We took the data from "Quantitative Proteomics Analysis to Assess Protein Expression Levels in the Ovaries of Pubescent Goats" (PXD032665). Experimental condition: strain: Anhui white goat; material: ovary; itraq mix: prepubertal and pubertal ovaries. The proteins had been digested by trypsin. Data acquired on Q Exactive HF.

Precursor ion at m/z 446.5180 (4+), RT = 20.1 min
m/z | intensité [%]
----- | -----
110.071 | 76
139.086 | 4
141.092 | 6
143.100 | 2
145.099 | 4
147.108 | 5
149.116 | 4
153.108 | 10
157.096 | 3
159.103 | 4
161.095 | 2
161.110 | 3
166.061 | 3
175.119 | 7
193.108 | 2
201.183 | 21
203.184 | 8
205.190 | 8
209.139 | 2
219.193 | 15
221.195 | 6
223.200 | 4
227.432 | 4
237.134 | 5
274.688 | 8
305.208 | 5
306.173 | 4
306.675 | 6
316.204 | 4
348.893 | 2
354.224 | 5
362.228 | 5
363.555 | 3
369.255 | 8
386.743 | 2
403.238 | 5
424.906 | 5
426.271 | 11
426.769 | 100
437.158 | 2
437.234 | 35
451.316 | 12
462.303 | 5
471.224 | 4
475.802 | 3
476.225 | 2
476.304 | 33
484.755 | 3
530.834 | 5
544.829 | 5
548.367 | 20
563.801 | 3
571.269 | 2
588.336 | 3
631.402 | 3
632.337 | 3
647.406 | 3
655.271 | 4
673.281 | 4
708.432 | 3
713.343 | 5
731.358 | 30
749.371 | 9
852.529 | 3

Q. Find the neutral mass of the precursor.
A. That works out to 1782.043 Da: (m/z − 1.00728) × 4.

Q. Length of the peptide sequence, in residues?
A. A total of 7 residues.

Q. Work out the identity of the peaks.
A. y1 = 451.316 | y2 = 548.367 | y2^2+ = 274.688 | b1^2+ = 369.255 | b2 = 852.529 | b2^2+ = 426.769 | b3^2+ = 476.304 | b4^2+ = 544.829 | b4^3+ = 363.555 | y3-CH4SO = 631.402 | VH-CO internal = 209.139 | VH internal = 237.134 | immonium H = 110.071 | whole tag = 305.208

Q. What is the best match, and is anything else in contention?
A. [iTRAQ8plex]-K[iTRAQ8plex]DVHM[Oxidation]PK[iTRAQ8plex]
Est. probability: 95%
Lower-ranked matches: none found

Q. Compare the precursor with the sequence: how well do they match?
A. Calculation gives m/z 446.5220, hence an error of -9.0 ppm.

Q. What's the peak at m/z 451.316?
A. You are looking at y1 at m/z 451.316, which corresponds to the last residue (K), charge 1+.